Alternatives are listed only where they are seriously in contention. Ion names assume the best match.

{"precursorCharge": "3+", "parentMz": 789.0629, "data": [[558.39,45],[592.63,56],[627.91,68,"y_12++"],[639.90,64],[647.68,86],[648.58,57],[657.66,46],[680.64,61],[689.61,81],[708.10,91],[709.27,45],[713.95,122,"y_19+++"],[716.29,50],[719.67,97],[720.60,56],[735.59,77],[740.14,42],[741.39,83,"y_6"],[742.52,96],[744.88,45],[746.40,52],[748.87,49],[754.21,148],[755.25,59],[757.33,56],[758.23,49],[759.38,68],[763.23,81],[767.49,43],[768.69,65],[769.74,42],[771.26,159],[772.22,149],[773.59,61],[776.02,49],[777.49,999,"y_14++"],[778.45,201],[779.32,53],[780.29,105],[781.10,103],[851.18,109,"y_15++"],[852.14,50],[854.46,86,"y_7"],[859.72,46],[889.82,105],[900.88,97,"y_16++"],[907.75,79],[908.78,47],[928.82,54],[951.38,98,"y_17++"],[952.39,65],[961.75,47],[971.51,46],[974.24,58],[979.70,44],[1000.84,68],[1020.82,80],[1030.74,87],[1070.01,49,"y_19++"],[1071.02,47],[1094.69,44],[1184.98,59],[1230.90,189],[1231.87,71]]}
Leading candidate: EPTHTVFLWAGGSQLSDHLNR
Chance of being right: 99%
Also possible: none
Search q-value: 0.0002
Observed mass: 2364.167 Da
Order not shown by the fragments: E1-P2, T3-H4, L8-W9, A10-Q14, S16-R21

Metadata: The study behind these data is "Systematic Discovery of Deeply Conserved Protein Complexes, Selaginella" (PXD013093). This one is from Selaginella moellendorffii. Protease for the digest: trypsin. MS instrument: Orbitrap Fusion Lumos. MS2 resolution: low (0.5 m/z tolerance).